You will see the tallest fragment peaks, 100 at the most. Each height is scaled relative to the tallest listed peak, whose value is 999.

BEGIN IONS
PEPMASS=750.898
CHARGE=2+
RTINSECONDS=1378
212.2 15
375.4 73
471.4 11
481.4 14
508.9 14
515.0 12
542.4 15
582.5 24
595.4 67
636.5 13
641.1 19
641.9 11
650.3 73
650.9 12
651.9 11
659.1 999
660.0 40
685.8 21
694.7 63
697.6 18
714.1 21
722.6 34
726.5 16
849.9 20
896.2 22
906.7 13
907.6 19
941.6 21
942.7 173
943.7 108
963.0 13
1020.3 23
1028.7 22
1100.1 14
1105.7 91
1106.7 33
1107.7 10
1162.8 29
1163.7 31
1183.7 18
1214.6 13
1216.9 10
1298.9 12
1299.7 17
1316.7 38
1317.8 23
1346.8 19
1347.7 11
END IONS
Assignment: LAPNYPLHNYYK[+8.0142]
ID confidence: 0.99
Mods: a heavy SILAC label on K12
Molecular formula: C66[13C]6H101N15[15N]2O18
Matched intensity: 70%
Bonds covered: 8 of 11
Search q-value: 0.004
Order taken from the database: P3-N4, P6-H8
Assignments: y3 481.4 | b5-NH3 542.4 | y4 595.4 | y10++ 659.1 | y11++ 694.7 | y7 942.7 | y7 iso1 943.7 | y8 1105.7 | y8 iso1 1106.7 | b10 1183.7 | y10 1316.7 | y10 iso1 1317.8 | b11 1346.8 | b11 iso1 1347.7

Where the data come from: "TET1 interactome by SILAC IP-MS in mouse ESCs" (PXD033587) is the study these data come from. The sample material stems from Mus musculus. Recorded for this sample: material: embryonic stem cells; silac mix: empty vector IP (light) vs Tet1 FLAG IP (heavy). Protein cleavage by trypsin. The spectra come from LTQ Orbitrap Velos, and fragmentation was by CID. Fragment masses are of low resolution, good to about 0.5 m/z.